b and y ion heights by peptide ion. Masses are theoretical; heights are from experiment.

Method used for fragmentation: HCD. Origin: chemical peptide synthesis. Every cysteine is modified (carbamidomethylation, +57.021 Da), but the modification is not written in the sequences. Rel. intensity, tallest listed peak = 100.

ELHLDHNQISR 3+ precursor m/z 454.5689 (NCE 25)
175.119 | 5 y1,
243.134 | 6 b2,
247.142 | 3 b4^2,
252.150 | 1 y4^2,
262.151 | 19 y2,
309.172 | 9 y5^2,
373.185 | 6 b6^2,
375.235 | 40 y3,
377.701 | 22 y6^2,
380.193 | 15 b3,
430.206 | 12 b7^2,
435.215 | 32 y7^2,
491.757 | 69 y8^2,
493.277 | 3 b4,
494.236 | 9 b8^2,
503.294 | 35 y4,
560.286 | 100 y9^2,
608.304 | 4 b5,
616.828 | 4 y10^2,
617.337 | 31 y5,
745.363 | 5 b6,
754.395 | 4 y6,
869.422 | 8 y7,
982.506 | 1 y8

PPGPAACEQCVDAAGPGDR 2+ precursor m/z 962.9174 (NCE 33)
175.119 | 30 y1,
195.113 | 6 b2,
252.134 | 14 b3,
290.146 | 1 y2,
349.187 | 2 b4,
420.224 | 7 b5,
444.220 | 12 y4,
491.261 | 9 b6,
501.242 | 25 y5,
572.279 | 15 y6,
643.316 | 78 y7,
651.292 | 2 b7,
753.309 | 1 y14^2,
758.343 | 18 y8,
780.334 | 7 b8,
837.354 | 18 y16^2,
857.411 | 9 y9,
865.865 | 21 y17^2,
908.393 | 4 b9,
914.391 | 100 y18^2,
1017.442 | 18 y10,
1145.500 | 15 y11,
1167.492 | 3 b11,
1274.543 | 11 y12,
1282.519 | 25 b12,
1353.556 | 2 b13,
1424.593 | 3 b14,
1434.574 | 16 y13,
1481.615 | 1 b15,
1505.611 | 9 y14,
1576.648 | 2 y15,
1673.701 | 2 y16,
1730.722 | 4 y17,
1750.716 | 1 b18

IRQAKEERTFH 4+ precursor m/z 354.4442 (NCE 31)
156.077 | 100 y1,
199.629 | 6 b3^2,
270.192 | 25 b2,
280.651 | 6 y4^2,
303.145 | 8 y2,
337.861 | 4 b8^3,
339.842 | 3 y8^3,
345.172 | 34 y5^2,
363.716 | 8 b6^2,
371.544 | 4 b9^3,
398.251 | 28 b3,
404.193 | 5 y3,
409.693 | 46 y6^2,
420.567 | 5 b10^3,
428.238 | 2 b7^2,
434.562 | 49 y10^3,
469.288 | 18 b4,
473.741 | 11 y7^2,
509.259 | 4 y8^2,
560.294 | 7 y4,
597.383 | 4 b5,
689.337 | 7 y5,
818.379 | 9 y6,
946.474 | 2 y7

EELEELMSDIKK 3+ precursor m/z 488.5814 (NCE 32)
147.113 | 39 y1,
194.650 | 2 y3^2,
259.092 | 43 b2,
275.208 | 31 y2,
295.679 | 11 y5^2,
361.199 | 16 y6^2,
372.177 | 38 b3,
388.292 | 26 y3,
417.741 | 11 y7^2,
482.263 | 16 y8^2,
501.219 | 8 b4,
503.319 | 18 y4,
546.784 | 14 y9^2,
590.351 | 100 y5,
603.326 | 14 y10^2,
630.262 | 6 b5,
659.316 | 3 b11^2,
721.391 | 72 y6,
743.346 | 2 b6,
834.475 | 29 y7,
963.518 | 22 y8,
1092.561 | 8 y9

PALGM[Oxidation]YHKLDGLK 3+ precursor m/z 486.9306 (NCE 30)
147.113 | 64 y1,
169.097 | 79 b2,
260.197 | 13 y2,
282.181 | 10 b3,
317.218 | 51 y3,
339.203 | 3 b4,
405.745 | 10 y7^2,
432.245 | 12 y4,
457.731 | 4 b8^2,
514.273 | 3 b9^2,
545.329 | 21 y5,
560.795 | 9 y9^2,
571.787 | 14 b10^2,
589.305 | 59 y10^2,
600.298 | 4 b11^2,
645.847 | 90 y11^2,
656.840 | 9 b12^2,
673.424 | 28 y6,
681.366 | 100 y12^2,
810.483 | 21 y7,
973.547 | 13 y8